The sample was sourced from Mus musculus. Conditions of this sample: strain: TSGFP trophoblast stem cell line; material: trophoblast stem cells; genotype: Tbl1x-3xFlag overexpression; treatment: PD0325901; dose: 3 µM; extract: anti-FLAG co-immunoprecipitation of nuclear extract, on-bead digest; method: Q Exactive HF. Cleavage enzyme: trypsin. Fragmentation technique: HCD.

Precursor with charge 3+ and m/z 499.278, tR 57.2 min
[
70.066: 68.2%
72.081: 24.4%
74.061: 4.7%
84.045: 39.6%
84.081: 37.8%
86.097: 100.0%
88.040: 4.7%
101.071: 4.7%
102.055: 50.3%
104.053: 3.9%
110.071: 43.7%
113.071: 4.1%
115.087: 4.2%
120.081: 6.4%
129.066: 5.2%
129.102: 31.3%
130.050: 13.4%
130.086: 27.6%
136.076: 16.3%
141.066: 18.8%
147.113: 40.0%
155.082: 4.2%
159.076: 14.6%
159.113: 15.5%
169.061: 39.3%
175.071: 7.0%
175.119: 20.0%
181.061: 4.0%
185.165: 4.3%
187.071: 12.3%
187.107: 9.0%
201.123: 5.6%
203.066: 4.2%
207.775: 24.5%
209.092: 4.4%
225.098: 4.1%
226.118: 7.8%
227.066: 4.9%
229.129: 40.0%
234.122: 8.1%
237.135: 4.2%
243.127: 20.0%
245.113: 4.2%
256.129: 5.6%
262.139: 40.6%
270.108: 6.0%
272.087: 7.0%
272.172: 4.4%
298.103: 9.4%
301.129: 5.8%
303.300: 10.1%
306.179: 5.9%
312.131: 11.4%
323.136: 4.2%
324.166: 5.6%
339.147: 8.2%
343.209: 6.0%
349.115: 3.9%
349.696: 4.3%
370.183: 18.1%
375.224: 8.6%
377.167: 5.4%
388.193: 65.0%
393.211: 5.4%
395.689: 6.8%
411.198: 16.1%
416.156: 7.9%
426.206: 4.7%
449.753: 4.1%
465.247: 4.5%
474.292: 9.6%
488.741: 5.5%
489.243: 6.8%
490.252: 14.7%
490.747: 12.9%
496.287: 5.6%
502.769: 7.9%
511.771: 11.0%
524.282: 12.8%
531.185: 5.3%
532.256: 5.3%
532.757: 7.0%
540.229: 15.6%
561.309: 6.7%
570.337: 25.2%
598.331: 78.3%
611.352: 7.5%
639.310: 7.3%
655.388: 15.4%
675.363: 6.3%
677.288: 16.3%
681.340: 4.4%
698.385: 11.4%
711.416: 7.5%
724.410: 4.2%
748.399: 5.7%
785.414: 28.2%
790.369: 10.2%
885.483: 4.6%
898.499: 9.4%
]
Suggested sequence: RSGSPLLSSHVLDK - 0.99
Modified residues: none
Theoretical neutral mass: 1494.8154 Da
Intensity explained: 57%
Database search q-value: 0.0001
Neutral mass: 1494.812 Da
Ions assigned: 147.113 = y1; 74.061 = y1^2; 262.139 = y2; 375.224 = y3; 474.292 = y4; 611.352 = y5; 306.179 = y5^2; 698.385 = y6; 349.696 = y6^2; 785.414 = y7; 393.211 = y7^2; 898.499 = y8; 449.753 = y8^2; 388.193 = b4; 243.127 = b5^2; 598.331 = b6; 711.416 = b7; 885.483 = b9; 511.771 = b10^2; 561.309 = b11^2; 675.363 = b13^2; 129.102 = y1-H2O; 130.086 = y1-NH3; 245.113 = y2-NH3; 370.183 = b4-H2O; 234.122 = b5-H2O^2; 502.769 = b10-H2O^2; 570.337 = a6; 175.071 = int. SS; 201.123 = int. LS; 225.098 = int. SH; 237.135 = int. HV; 312.131 = int. SSH; 324.166 = int. SHV; 411.198 = int. SSHV; 465.247 = int. HVLD; 70.066 = Imm-P; 72.081 = Imm-V; 84.081 = Imm-K-NH3; 86.097 = Imm-L/I; 88.040 = Imm-D; 110.071 = Imm-H
Likely also present: EGEDSSVIHYDDK/3 at m/z 498.55, with 187.071 = b2; 377.167 = y3; 540.229 = y4; 677.288 = y5; 790.369 = y6